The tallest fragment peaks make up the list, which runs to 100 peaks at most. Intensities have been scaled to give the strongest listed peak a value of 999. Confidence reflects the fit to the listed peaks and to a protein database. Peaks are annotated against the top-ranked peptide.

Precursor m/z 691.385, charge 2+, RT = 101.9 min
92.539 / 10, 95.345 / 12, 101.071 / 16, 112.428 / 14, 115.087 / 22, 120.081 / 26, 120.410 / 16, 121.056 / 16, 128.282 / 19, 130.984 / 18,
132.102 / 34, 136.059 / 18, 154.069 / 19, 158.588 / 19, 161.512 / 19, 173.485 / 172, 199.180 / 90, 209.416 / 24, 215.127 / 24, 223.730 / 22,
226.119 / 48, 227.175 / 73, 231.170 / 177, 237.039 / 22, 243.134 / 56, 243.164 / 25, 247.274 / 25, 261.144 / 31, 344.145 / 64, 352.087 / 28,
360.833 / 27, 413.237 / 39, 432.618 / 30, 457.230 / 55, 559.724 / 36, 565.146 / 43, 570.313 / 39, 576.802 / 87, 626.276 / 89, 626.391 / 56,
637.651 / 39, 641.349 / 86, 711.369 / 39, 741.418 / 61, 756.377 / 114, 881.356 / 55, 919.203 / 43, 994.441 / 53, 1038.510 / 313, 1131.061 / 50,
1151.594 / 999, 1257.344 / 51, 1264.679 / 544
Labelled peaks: 101.071 -> Q immonium; 199.180 -> a_2; 226.119 -> PQ internal; 227.175 -> b_2; 231.170 -> y_2; 344.145 -> IDD internal; 457.230 -> b_4; 570.313 -> b_5; 626.391 -> y_6; 641.349 -> b_6; 741.418 -> y_7; 756.377 -> b_7; 1038.510 -> b_10; 1151.594 -> b_11; 1264.679 -> b_12
Sequence: IIDDLADGPQILV
Certainty: 99%
Molecular formula: C62H104N14O21
Intensity explained: 67%
Bonds covered: 8 of 12
Source protein: Palmitoyl-protein thioesterase ABHD10, mitochondrial (ABHD10, Q9NUJ1)

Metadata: Taxon: Homo sapiens. Sample preparation did not include digestion with a protease. The mass spectrometer used for acquisition was Orbitrap Fusion.